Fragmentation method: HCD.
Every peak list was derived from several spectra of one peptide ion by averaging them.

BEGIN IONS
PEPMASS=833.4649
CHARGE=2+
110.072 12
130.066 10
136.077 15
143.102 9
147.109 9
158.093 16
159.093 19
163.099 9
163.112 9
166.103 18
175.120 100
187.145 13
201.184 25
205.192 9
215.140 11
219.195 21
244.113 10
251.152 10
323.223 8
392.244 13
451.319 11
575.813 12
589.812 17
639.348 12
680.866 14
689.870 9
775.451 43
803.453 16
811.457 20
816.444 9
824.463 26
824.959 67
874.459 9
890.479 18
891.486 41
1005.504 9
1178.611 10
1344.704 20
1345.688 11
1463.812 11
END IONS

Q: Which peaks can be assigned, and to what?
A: y1 175.120, y6 775.451, y7 890.479, y8 1005.504, b1 392.244, b5 891.486, b7 1178.611, b7++ 589.812, b8++ 639.348, b9++ 689.870, y1-NH3 158.093, b5-NH3 874.459, b9-H2O++ 680.866, precursor-H2O++ 824.463, precursor-NH3++ 824.959, TL-CO internal 187.145, TL internal 215.140, immonium W 159.093

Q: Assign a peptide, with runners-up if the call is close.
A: {"[+304.2054]-SLRDDTWVTLR": "99%"}

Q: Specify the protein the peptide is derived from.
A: Protein YgiW (ygiW, P0ADU5), residues 54 to 64.

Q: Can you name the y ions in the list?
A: y1, y6, y7 and y8.